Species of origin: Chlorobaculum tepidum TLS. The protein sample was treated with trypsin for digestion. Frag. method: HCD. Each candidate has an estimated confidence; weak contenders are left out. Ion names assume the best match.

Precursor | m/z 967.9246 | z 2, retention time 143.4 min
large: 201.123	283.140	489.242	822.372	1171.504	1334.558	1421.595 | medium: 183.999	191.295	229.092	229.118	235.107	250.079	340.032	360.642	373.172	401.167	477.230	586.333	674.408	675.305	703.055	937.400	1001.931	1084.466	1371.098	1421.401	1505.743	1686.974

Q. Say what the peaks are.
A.
m/z 489.242: y4
m/z 675.305: y6 +GE
m/z 822.372: y7 +F
m/z 937.400: y8 +D
m/z 1084.466: y9 +F
m/z 1171.504: y10 +S
m/z 1334.558: y11 +Y
m/z 1421.595: y12 +S
m/z 229.118: b2 +DL
m/z 401.167: b4 +DG
m/z 201.123: a2
m/z 373.172: a4
m/z 235.107: SF internal

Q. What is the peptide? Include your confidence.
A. DLDGLSYSFDFGEGQER
Confidence: firm, 99%
Other candidates: none

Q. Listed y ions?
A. y4, y6, y7, y8, y9, y10, y11 and y12.

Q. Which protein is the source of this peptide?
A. Calcineurin-like phosphoesterase domain-containing protein (CT0725, Q8KEG4), residues 164 to 180.